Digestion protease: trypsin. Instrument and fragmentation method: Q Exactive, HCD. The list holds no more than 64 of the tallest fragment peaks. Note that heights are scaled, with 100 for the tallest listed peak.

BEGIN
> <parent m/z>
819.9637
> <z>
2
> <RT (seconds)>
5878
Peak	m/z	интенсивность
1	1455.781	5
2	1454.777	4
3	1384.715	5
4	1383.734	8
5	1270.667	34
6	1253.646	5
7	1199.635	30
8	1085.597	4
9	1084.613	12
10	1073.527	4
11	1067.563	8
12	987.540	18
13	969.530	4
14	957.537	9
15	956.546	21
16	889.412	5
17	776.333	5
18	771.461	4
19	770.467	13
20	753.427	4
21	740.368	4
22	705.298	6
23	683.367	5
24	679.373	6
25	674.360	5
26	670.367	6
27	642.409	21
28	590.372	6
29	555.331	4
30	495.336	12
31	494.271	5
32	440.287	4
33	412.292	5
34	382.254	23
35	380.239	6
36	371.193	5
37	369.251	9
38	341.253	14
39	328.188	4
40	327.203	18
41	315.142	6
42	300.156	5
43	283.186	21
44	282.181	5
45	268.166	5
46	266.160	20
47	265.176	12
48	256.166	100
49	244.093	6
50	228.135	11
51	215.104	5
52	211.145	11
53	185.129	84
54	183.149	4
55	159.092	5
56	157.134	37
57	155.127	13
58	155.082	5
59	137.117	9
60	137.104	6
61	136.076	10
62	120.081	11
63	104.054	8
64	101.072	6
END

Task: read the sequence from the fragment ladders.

The precursor m/z of 819.9637 at charge 2+ translates to a neutral mass of 1637.913 Da.

From the C-terminus, the y series, with water plus one proton (19.018) as its origin:
y1 155.127: +136.109 = K(+8.01)
y2 283.186: +128.059 = Q
y3 382.254: +99.068 = V
y4 495.336: +113.082 = L/I
y5 642.409: +147.073 = F
y6 770.467: +128.058 = Q
y7 956.546: +186.079 = W
y8 1084.613: +128.067 = Q
y9 1199.635: +115.022 = D
y10 1270.667: +71.032 = A
y12 1454.777: +184.110 = perhaps A + L/I (order unknown)
MH+ minus the last y ion: 184.14 = a stretch that the mass alone does not identify

b fragments, read from the N-terminus, starting with one proton (1.007):
b2 185.129: +184.122 = perhaps A + L/I (order unknown)
b3 256.166: +71.037 = A
b4 369.251: +113.085 = L/I
b5 440.287: +71.036 = A
b7 683.367: +243.080 = perhaps D + Q, or E + N (order unknown)

Together the steps give (184.122 Da)ALADQWQFLVQK(+8), with each open stretch written as its mass. Mass does not tell L from I, so L stands for either.

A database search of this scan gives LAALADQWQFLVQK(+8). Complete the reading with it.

The gap of 184.122 is LA, calculated 184.121.
Calculated mass 1637.902 Da; observed 1637.913 Da.

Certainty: 90%
Fragment assignments: 256.166 [b3] | 185.129 [b2] | 157.134 [a2] | 1270.667 [y10] | 1199.635 [y9] | 382.254 [y3] | 956.546 [y7] | 642.409 [y5] | 283.186 [y2] | 266.160 [y2-17] | 327.203 [int AALA] | 341.253 [a4] | 770.467 [y6] | 155.127 [y1] | 495.336 [y4] | 265.176 [y2-18] | 1084.613 [y8] | 120.081 [immonium F] | 228.135 [int VQ] | 137.117 [y1-18] | 369.251 [b4] | 101.072 [immonium Q] | 244.093 [int DQ] | 371.193 [int ALAD] | 300.156 [int LAD] | 412.292 [a5] | 683.367 [b7] | 1253.646 [y10-17] | 1455.781 [y12 M+1] | 159.092 [immonium W] | 1454.777 [y12] | 440.287 [b5]